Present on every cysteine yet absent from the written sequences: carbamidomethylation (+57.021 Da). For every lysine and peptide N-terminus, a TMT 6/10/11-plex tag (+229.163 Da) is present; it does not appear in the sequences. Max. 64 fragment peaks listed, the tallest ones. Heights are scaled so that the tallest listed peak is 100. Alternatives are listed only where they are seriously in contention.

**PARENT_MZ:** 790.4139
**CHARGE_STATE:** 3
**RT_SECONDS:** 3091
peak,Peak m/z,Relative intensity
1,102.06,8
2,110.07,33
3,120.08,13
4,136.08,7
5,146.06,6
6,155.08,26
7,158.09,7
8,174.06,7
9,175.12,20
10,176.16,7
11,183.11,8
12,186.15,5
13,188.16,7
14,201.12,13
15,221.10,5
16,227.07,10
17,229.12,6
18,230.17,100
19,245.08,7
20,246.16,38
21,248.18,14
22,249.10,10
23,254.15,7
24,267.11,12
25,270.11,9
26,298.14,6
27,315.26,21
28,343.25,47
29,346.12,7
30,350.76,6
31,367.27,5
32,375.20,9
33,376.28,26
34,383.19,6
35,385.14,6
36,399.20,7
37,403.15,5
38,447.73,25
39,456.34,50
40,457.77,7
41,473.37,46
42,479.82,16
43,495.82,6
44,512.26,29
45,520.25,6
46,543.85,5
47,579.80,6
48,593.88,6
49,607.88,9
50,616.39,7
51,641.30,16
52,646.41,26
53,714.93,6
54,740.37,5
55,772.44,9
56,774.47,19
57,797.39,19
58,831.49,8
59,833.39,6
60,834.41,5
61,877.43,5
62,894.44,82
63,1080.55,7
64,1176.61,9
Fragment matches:
102.06  imm. E
110.07  imm. H
155.08  PG internal
158.09  y1-NH3+
175.12  y1+
183.11  LS-H2O internal
201.12  LS internal
227.07  ED-H2O internal
229.12  DL internal
230.17  intact tag
245.08  ED internal
246.16  y2+
249.10  EH-H2O internal
254.15  VPG internal
267.11  EH internal
315.26  a1+
343.25  b1+
346.12  TED internal
375.20  y3+
383.19  PGVE internal
399.20  y7++
403.15  GTED internal
447.73  y8++
456.34  b2+
512.26  y4+
520.25  PGVEH internal
641.30  y5+
646.41  b3+
740.37  y6+
774.47  b4+
797.39  y7+
831.49  b5+
894.44  y8+
1080.55  y10+
1176.61  b8+
Best hit: ILW(+3.99)QGTEDLSVPGVEHEAR, probability 90%
Molecular formula: C101[13C]4H166N27[15N]O34
Mass error: -1.1 ppm
Explained intensity: 72%
Bonds covered: 15 of 18
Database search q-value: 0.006
Protein match: Retinal rod rhodopsin-sensitive cGMP 3',5'-cyclic phosphodiesterase subunit delta (Pde6d, O55057)
Residues: 30-48
Organism: Mus musculus

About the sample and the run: This one is from Mus musculus. Recorded for this sample: strain: C57BL/6 background; material: tibialis anterior muscle; health: mixed: healthy and Duchenne muscular dystrophy models; time: 16 weeks of age; multiplexed genotypes: wild type, mdx, mdx52 (3 mice each); fraction: IEF fraction 39. Digest: trypsin. Instrument = Q Exactive; fragmentation = HCD.